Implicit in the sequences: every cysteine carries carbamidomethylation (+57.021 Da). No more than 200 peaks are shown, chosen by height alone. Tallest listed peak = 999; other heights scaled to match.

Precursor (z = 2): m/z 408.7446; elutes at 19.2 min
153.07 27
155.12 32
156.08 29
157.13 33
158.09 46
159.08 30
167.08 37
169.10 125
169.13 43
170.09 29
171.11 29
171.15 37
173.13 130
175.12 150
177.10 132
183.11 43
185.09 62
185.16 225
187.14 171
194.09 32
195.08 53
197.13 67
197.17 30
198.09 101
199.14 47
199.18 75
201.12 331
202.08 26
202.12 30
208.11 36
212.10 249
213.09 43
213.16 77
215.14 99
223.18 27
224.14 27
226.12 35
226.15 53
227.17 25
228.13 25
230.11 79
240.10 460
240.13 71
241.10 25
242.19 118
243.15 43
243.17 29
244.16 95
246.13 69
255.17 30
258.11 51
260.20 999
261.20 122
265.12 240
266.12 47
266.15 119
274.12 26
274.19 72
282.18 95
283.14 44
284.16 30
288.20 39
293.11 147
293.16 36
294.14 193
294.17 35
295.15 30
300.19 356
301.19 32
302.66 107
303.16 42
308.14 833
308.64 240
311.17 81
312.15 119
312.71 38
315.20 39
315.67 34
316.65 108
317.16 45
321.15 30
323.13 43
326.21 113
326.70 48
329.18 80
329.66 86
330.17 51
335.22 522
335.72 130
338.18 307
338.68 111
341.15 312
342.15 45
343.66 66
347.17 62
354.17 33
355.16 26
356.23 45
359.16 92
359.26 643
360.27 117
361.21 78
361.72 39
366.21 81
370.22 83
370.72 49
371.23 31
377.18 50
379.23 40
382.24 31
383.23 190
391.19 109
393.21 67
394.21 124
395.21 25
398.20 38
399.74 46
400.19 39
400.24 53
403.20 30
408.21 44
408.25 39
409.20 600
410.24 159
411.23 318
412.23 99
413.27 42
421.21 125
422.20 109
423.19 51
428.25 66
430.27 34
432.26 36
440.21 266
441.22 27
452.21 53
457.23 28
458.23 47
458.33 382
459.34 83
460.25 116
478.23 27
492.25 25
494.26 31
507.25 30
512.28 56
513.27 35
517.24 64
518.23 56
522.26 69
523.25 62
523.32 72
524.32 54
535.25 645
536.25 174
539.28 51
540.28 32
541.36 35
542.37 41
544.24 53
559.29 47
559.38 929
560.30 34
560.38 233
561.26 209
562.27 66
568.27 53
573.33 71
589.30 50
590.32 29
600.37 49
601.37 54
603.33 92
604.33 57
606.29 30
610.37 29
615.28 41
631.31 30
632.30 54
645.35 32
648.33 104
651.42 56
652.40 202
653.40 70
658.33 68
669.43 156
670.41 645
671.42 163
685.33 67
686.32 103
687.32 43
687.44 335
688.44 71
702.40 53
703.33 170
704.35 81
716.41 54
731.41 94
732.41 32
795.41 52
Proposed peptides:
1) (+42.01)-SQTVVLK - 0.99
PTMs: acetylation on the N-terminus | Calculated mass: 815.4753 Da | Precursor error: -0.8 ppm | Intensity explained: 37% | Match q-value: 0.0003 | Measured neutral mass: 815.475 Da
Interpreted peaks: 260.20 [y2], 359.26 [y3], 458.33 [y4], 559.38 [y5], 687.44 [y6], 258.11 [b2], 359.16 [b3], 458.23 [b4], 242.19 [y2-H2O], 243.17 [y2-NH3], 541.36 [y5-H2O], 669.43 [y6-H2O], 670.41 [y6-NH3], 335.22 [y6-H2O++], 240.10 [b2-H2O], 341.15 [b3-H2O], 440.21 [b4-H2O], 539.28 [b5-H2O], 230.11 [a2], 399.74 [p-H2O++], 282.18 [internal-TVV-H2O], 300.19 [internal-TVV], 311.17 [internal-QTV-H2O], 329.18 [internal-QTV], 413.27 [internal-TVVL], 428.25 [internal-QTVV], 241.10 [b2-H2O M+1], 261.20 [y2 M+1], 301.19 [internal-TVV M+1], 335.72 [y6-H2O++ M+1], 342.15 [b3-H2O M+1], 360.27 [y3 M+1], 441.22 [b4-H2O M+1], 459.34 [y4 M+1], 540.28 [b5-H2O M+1], 560.38 [y5 M+1], 671.42 [y6-NH3 M+1], 688.44 [y6 M+1]

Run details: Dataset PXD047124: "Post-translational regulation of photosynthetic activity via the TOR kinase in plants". This one is from Nicotiana benthamiana. Conditions of this sample: material: leaf; treatment: biotin labelling; extract: streptavidin enrichment of biotinylated proteins. Peptides were generated by digestion with trypsin. Instrument = Q Exactive; fragmentation = HCD.